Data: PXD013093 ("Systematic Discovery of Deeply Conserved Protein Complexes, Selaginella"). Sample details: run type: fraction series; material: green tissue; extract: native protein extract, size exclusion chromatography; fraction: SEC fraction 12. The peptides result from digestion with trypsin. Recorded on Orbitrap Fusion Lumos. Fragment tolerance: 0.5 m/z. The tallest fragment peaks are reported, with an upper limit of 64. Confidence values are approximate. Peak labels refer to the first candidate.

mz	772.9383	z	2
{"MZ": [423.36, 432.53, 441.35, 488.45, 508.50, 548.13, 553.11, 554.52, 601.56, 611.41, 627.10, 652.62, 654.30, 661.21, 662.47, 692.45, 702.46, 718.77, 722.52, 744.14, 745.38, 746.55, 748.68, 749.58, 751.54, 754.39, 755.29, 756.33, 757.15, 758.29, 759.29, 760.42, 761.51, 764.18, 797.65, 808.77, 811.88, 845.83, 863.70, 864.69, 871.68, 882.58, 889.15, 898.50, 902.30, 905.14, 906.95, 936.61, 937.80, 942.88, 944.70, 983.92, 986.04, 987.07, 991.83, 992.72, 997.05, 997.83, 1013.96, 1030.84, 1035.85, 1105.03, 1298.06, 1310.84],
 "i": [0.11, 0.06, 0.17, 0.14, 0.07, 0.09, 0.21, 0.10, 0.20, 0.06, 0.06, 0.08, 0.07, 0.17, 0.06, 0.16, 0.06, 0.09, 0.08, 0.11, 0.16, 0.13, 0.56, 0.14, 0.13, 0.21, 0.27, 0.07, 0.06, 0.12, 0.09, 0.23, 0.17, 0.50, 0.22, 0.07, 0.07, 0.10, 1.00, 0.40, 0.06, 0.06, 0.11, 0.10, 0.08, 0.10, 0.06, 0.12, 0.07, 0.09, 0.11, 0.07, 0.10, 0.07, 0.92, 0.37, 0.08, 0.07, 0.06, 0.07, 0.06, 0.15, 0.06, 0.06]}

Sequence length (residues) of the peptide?
Residue count: 13.

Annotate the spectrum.
y4 488.45, y5 +L 601.56, y6 +F 748.68, y7 +D 863.70, y7^2 432.53, y8 +K 991.83, y9^2 +I 553.11, y11^2 +SE 661.21, b4 441.35, b5 +I 554.52, b7 +KD 797.65, b8 +F 944.70, b4-H2O 423.36, parent-H2O^2 764.18, y6 13C 749.58, y7 13C 864.69, y8 13C 992.72

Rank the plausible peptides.
(pyro)-QISEIKDFLLTVR (confidence 99%)